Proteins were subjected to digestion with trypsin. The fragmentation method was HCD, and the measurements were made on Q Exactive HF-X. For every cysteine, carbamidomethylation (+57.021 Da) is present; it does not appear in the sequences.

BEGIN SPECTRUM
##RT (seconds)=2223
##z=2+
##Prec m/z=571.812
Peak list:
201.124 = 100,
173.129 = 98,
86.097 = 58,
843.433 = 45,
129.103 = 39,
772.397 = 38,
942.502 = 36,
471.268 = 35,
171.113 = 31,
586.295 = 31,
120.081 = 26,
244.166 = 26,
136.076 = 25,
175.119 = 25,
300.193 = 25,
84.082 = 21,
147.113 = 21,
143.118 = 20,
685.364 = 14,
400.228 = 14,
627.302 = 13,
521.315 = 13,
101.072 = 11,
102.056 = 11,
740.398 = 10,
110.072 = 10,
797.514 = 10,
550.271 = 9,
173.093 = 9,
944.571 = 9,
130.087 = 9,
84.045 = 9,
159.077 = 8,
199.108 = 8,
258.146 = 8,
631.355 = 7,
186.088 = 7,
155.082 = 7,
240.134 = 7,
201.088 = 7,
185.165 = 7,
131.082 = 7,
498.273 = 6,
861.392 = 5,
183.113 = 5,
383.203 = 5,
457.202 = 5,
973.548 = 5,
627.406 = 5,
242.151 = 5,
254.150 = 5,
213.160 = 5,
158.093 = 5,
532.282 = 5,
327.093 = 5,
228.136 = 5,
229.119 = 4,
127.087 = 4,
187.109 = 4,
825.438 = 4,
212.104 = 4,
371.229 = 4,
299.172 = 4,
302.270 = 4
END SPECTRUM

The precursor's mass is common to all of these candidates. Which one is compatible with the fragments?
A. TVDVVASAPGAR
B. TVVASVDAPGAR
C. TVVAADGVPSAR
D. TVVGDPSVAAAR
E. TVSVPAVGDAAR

Option B.

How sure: very high, 99%
Peak identities: 175.119 y1, 400.228 y4, 471.268 y5, 586.295 y6, 685.364 y7, 772.397 y8, 843.433 y9, 942.502 y10, 201.124 b2, 300.193 b3, 371.229 b4, 158.093 y1-NH3, 383.203 y4-NH3, 183.113 b2-H2O, 173.129 a2, 127.087 PG-CO internal, 131.082 AS-CO internal, 143.118 VA-CO internal, 155.082 PG internal, 159.077 AS internal, 171.113 VA internal, 187.109 SV internal, 240.134 VAS-H2O internal, 258.146 VAS internal